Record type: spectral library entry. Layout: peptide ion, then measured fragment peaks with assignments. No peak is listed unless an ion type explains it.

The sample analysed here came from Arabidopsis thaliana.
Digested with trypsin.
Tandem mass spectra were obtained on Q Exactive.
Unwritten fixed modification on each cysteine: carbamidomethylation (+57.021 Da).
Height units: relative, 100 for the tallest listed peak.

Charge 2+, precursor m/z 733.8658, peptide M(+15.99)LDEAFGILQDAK
* 376.16 ... 25 = b_3+
* 461.24 ... 20 = y_4+
* 505.21 ... 13 = b_4+
* 574.32 ... 45 = y_5+
* 744.43 ... 59 = y_7+
* 891.50 ... 74 = y_8+
* 962.53 ... 48 = y_9+
* 1091.58 ... 40 = y_10+
* 1206.60 ... 100 = y_11+
Conf.: 99%

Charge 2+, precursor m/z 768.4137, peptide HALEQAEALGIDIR
* 304.17 ... 16 = b_3-H2O+
* 573.34 ... 9 = y_5+
* 579.29 ... 6 = b_5+
* 650.34 ... 6 = b_6+
* 686.42 ... 4 = y_6+
* 757.46 ... 11 = y_7+
* 759.41 ... 18 = precursor-H2O++
* 779.37 ... 7 = b_7+
* 850.41 ... 7 = b_8+
* 886.50 ... 10 = y_8+
* 957.54 ... 23 = y_9+
* 963.49 ... 8 = b_9+
* 1085.60 ... 25 = y_10+
* 1214.64 ... 38 = y_11+
* 1248.62 ... 23 = b_12+
* 1327.73 ... 100 = y_12+
* 1398.76 ... 49 = y_13+
Conf.: 99%

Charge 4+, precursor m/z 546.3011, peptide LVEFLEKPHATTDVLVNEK
* 342.21 ... 13 = b_3+
* 390.20 ... 37 = y_3+
* 472.24 ... 4 = y_4-NH3+
* 489.27 ... 69 = b_4+
* 582.82 ... 3 = b_10++
* 602.35 ... 51 = b_5+
* 613.83 ... 3 = y_11++
* 623.28 ... 17 = internal PHATTD
* 701.43 ... 14 = y_6+
* 726.41 ... 5 = y_13++
* 732.39 ... 16 = b_13-H2O++
* 741.39 ... 100 = b_13++
* 781.92 ... 6 = b_14-H2O++
* 790.93 ... 18 = b_14++
* 847.47 ... 9 = b_15++
* 917.49 ... 6 = y_8+
* 921.00 ... 7 = y_16++
* 1018.55 ... 6 = y_9+
* 1089.58 ... 4 = y_10+
* 1323.70 ... 12 = y_12+
Conf.: 99%

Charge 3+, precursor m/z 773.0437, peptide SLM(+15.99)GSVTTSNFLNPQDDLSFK
* 456.17 ... 10 = internal PQDD
* 475.24 ... 21 = y_8++
* 494.30 ... 6 = y_4+
* 569.26 ... 3 = internal PQDDL
* 573.27 ... 7 = b_6-H2O+
* 591.29 ... 4 = b_6+
* 609.33 ... 6 = y_5+
* 674.33 ... 4 = b_7-H2O+
* 692.33 ... 4 = b_7+
* 724.36 ... 12 = y_6+
* 835.39 ... 3 = y_7-NH3+
* 852.41 ... 11 = y_7+
* 862.40 ... 5 = b_9-H2O+
* 931.46 ... 8 = y_8-H2O+
* 949.47 ... 100 = y_8+
* 976.45 ... 8 = b_10-H2O+
* 994.45 ... 10 = b_10+
* 1046.49 ... 8 = y_9-NH3+
* 1063.51 ... 54 = y_9+
* 1141.53 ... 14 = b_11+
* 1176.60 ... 25 = y_10+
Conf.: 99%